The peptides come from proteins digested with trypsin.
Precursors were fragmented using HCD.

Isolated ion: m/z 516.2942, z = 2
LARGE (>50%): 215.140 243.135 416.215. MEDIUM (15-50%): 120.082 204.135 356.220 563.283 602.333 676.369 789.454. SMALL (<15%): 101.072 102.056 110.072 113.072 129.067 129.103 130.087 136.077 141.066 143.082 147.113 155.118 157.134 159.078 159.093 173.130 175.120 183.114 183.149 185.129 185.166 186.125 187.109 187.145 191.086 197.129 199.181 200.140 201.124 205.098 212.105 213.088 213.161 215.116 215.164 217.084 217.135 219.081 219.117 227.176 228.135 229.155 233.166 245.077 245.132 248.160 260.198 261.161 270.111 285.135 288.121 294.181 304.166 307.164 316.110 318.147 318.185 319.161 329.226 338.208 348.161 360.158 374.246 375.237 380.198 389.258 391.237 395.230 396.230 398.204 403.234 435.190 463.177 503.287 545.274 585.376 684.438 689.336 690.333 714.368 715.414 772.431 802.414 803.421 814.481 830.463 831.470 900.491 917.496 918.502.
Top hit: IELLFPDGK - 99%
Molecular formula: C49H78N10O14
Calculated mass: 1030.5699 Da
Precursor mass error: +3.8 ppm
Backbone bonds with an ion: 8 of 8
Observed mass: 1030.574 Da
Order taken from the database: none
Assigned peaks: y4 (416.215), b2 (243.135), a2 (215.140), y5 (563.283), y7 (789.454), y2 (204.135), b3 (356.220), imm. F (120.082), y6 (676.369), y4-H2O (398.204), y8 (918.502), int LL (227.176), y1-H2O (129.103), int LL-CO (199.181), y5-H2O (545.274), y3 (319.161), imm. E (102.056), y1 (147.113), int LF-CO (233.166), int LF (261.161), int FPD (360.158), y8-H2O (900.491), int FP (245.132), int PDG (270.111), int PD (213.088), y2-H2O (186.125), y1-NH3 (130.087), b3-H2O (338.208), int ELLF (503.287), int LLF (374.246), int FP-CO (217.135), y2-NH3 (187.109), y7++ (395.230), y7-NH3 (772.431)
Apparently also in the isolation window: SMVIPNPFK, charge 2, m/z 516.78; its peaks: b2 (219.081), y2 (294.181), b3 (318.147), y3 (391.237), y5 (602.333), y6 (715.414), y7 (814.481)